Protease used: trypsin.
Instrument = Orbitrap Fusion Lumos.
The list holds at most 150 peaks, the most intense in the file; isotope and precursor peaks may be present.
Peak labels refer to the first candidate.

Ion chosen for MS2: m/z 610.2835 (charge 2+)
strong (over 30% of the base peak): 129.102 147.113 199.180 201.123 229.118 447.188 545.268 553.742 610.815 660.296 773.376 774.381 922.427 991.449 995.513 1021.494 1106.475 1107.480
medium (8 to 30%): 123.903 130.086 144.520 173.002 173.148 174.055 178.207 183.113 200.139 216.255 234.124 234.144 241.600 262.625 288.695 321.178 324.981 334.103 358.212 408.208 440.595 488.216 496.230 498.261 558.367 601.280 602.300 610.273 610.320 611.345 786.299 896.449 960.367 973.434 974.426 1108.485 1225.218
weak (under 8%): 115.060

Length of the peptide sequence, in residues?
Length: 10 residues.

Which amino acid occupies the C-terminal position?
K, that is, lysine.

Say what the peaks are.
y1 +K	147.113
y2 +S	234.144
y3 +S	321.178
y4 +S	408.208
y5 +H	545.268
y6 +D	660.296
y7 +L	773.376
y8 +W(+31.99)	991.449
y8(2+)	496.230
y9 +D	1106.475
y9(2+)	553.742
b2 +ID	229.118
b3 +W(+31.99)	447.188
y1-H2O	129.102
y1-NH3	130.086
y8-H2O	973.434
y8-NH3	974.426
a2	201.123
p-H2O(2+)	601.280
int. DW(+31.99)	334.103
y7 isotope	774.381
y9 isotope	1107.480
y9 2nd isotope	1108.485

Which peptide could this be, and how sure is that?
IDW(+31.99)LDHSSSK
Chance of being right: 0.90
Alternative assignments: none found

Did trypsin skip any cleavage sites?
It has none.

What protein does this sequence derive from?
Hypothetical lipoprotein (Fjoh_1394, A5FK45), residues 258 to 267.

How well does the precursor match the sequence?
The m/z calculates to 610.2831, so the error is +0.6 ppm.